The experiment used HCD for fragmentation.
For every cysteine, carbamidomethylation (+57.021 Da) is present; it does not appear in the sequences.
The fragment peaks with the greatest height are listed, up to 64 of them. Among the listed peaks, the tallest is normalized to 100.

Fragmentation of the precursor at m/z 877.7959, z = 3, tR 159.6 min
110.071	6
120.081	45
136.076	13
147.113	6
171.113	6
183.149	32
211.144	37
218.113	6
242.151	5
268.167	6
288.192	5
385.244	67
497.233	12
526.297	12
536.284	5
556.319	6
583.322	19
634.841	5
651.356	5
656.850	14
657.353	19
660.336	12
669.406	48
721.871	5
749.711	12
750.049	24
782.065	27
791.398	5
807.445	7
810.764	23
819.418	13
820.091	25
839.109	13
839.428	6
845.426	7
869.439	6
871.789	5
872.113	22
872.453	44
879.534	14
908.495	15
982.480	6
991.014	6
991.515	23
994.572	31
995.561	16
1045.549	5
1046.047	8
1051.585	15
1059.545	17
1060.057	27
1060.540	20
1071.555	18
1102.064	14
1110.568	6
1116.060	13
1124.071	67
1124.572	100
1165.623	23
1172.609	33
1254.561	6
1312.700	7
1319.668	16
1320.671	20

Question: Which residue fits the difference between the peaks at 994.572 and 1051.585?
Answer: Difference 57.013, in line with glycine (G) (residue mass 57.021).

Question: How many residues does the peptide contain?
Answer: 23 residues in total.

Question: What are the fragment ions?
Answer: immonium H (110.071), immonium F (120.081), immonium Y (136.076), int(IG) (171.113), int(IP-CO) (183.149), int(IP) (211.144), b2 (242.151), int(PIG) (268.167), y3 (288.192), y4 (385.244), int(PIDGN) (497.233), b10^2+ (526.297), y9^2+ (536.284), b5 (556.319), b11^2+ (583.322), y6 (651.356), b12^2+ (656.850), b12^2+ isotope (657.353), y11^2+ (660.336), b6 (669.406), b13-NH3^2+ (721.871), y7 (807.445), y14^2+ (819.418), p-H2O^3+ (871.789), p-NH3^3+ (872.113), p-NH3^3+ isotope (872.453), b8 (879.534), y8 (908.495), b17^2+ (991.014), b9 (994.572), b10 (1051.585), b18^2+ (1059.545), y9 (1071.555), b19^2+ (1124.071), b19^2+ isotope (1124.572), b11 (1165.623), y10 (1172.609), b12 (1312.700), y11 (1319.668), y11 isotope (1320.671)

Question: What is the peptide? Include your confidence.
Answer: IQGRTIPIDGNFFTYTRHEPIGV
Chance of being right: 0.99

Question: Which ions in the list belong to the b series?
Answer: b2, b5, b6, b8, b9, b10, b11, b12, b17, b18 and b19.